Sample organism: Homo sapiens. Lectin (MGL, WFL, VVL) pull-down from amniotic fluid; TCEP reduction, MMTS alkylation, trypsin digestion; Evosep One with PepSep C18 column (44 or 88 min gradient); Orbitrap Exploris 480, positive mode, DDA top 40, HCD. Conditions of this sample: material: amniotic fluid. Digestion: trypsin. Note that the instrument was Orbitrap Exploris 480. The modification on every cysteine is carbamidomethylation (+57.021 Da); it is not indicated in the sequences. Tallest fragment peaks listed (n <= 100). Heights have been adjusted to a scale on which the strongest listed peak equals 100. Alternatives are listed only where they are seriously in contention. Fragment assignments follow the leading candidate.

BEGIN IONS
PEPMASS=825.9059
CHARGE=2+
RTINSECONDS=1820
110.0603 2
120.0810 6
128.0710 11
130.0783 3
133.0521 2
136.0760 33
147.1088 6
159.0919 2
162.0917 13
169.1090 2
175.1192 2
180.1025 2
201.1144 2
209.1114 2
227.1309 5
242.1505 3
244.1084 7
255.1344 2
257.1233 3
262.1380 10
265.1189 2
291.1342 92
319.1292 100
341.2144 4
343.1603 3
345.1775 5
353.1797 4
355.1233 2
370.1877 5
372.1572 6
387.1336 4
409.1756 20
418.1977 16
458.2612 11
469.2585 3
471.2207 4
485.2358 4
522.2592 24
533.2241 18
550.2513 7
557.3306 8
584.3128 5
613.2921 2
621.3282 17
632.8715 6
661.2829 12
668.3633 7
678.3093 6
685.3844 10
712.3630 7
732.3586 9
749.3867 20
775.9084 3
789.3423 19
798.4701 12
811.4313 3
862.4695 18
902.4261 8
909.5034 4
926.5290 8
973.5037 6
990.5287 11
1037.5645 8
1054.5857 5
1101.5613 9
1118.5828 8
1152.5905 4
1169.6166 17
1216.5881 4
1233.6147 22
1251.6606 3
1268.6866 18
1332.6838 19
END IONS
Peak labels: 319.1292 is b2, 291.1342 is a2, 136.0760 is imm Y, 522.2592 is y4, 1233.6147 is y10, 749.3867 is y6, 409.1756 is y3, 1332.6838 is y11, 789.3423 is b6, 1268.6866 is y11-CH4SO, 862.4695 is y7, 533.2241 is b4, 1169.6166 is y10-CH4SO, 621.3282 is y5, 418.1977 is b3, 162.0917 is a1, 798.4701 is y7-CH4SO, 661.2829 is b5, 458.2612 is y4-CH4SO, 990.5287 is y8, 685.3844 is y6-CH4SO, 262.1380 is y2, 732.3586 is y6-NH3, 1101.5613 is y9-NH3, 557.3306 is y5-CH4SO, 902.4261 is b7, 926.5290 is y8-CH4SO, 1118.5828 is y9, 973.5037 is y8-NH3, 345.1775 is y3-CH4SO, 1054.5857 is y9-CH4SO, 485.2358 is internal-DQQI, 471.2207 is internal-VDQQ, 1216.5881 is y10-NH3, 343.1603 is internal-VDQ, 242.1505 is internal-QI, 257.1233 is internal-QQ
Plausible peptides:
* (+26)-YEVDQQIQVLM(ox)DK	90%
Calculated monoisotopic mass: 1649.7971 Da | Precursor error: +0.1 ppm | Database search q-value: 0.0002 | Protein match: Apolipoprotein B-100 (APOB, P04114) | Protein positions: 2348-2360 | Taxon: Homo sapiens | Neutral mass: 1649.797 Da | Order taken from the database: Y1-E2, D12-K13